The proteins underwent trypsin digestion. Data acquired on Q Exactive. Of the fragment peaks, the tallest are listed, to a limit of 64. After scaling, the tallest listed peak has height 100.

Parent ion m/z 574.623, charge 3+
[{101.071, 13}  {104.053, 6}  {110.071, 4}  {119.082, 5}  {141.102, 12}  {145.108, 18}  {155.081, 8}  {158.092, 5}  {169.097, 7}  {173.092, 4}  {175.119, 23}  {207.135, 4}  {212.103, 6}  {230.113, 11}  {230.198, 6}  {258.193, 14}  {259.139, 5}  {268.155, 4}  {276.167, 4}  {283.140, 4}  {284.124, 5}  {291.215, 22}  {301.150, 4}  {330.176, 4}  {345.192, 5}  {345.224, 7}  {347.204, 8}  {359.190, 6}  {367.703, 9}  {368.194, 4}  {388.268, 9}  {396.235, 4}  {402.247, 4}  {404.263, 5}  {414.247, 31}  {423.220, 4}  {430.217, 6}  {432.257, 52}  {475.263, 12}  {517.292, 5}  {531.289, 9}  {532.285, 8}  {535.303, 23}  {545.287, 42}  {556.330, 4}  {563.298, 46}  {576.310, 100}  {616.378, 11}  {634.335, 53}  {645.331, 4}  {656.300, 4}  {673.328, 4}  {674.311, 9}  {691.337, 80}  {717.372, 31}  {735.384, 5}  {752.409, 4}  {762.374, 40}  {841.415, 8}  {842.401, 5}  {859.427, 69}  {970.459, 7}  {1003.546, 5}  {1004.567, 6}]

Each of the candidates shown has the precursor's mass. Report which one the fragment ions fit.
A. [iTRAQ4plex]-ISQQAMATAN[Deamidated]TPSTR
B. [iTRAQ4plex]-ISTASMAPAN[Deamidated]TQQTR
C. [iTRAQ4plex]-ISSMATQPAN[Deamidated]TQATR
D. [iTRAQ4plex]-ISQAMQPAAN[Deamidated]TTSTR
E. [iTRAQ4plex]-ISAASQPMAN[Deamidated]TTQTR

Option C.

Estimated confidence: 0.99
Peaks accounted for: 101.071 is imm(Q), 104.053 is imm(M), 141.102 is PA-CO internal, 145.108 is intact tag, 155.081 is AT-H2O internal, 158.092 is y1-NH3, 169.097 is PA internal, 173.092 is AT internal, 175.119 is y1, 212.103 is TQ-H2O internal, 230.113 is TQ internal, 230.198 is a1, 258.193 is b1, 259.139 is y2-NH3, 276.167 is y2, 283.140 is ATQ-H2O internal, 284.124 is PAN[Deamidated] internal, 301.150 is ATQ internal, 330.176 is y3-NH3, 345.224 is b2, 347.204 is y3, 404.263 is a3, 414.247 is b3-H2O, 430.217 is y8++, 432.257 is b3, 475.263 is y4, 535.303 is a4, 545.287 is b4-H2O, 563.298 is b4, 576.310 is y5, 634.335 is b5, 673.328 is y6-H2O, 674.311 is y6-NH3, 691.337 is y6, 717.372 is b6-H2O, 735.384 is b6, 762.374 is y7, 841.415 is y8-H2O, 842.401 is y8-NH3, 859.427 is y8, 970.459 is y9-NH3